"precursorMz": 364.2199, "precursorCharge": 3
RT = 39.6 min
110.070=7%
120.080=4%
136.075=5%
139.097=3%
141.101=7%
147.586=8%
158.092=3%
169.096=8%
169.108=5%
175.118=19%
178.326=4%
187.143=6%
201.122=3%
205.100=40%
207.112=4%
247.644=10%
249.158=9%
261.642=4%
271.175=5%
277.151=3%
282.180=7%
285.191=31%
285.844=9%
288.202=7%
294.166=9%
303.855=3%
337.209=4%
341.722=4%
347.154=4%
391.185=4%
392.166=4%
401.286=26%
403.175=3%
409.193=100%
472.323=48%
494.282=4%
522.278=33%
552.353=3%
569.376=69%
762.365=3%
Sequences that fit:
- RHDLPALLR [99%]
Modifications: none
Elemental formula: C48H83N17O12
Theoretical neutral mass: 1089.6407 Da
Cleavages seen: 7 of 8
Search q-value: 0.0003
Protein match: Nucleoporin Nup120/160-domain containing protein (FGENESH: predicted gene_9.395, A0A0K3CJT4)
Location: 1487-1495
Species: Rhodotorula toruloides
Order not shown by the fragments: R1-H2
Fragment ions:
- b3+, 409.193
- y5+, 569.376
- y4+, 472.323
- b3++, 205.100
- b4+, 522.278
- y5++, 285.191
- y3+, 401.286
- y1+, 175.118
- b2+, 294.166
- internal PA, 169.096
- b2++, 147.586
- imm. H, 110.070
- y2+, 288.202
- internal PA-CO, 141.101
- internal LPA, 282.180
- y2-NH3+, 271.175
- a4+, 494.282
- b4++, 261.642
- b3-NH3+, 392.166
- b3-H2O+, 391.185
- y5-NH3+, 552.353
- y1-NH3+, 158.092

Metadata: Organisms in this study: Yarrowia lipolytica and Rhodotorula toruloides. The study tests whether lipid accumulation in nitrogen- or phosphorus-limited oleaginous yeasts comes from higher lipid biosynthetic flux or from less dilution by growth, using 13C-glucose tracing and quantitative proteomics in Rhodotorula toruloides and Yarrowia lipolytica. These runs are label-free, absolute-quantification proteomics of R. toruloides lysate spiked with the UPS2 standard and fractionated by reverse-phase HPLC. The sample: strain: IFO0880; material: cells; method: label-free data-dependent acquisition, Orbitrap Fusion Lumos. The protease here was trypsin. Fragmentation was carried out by HCD.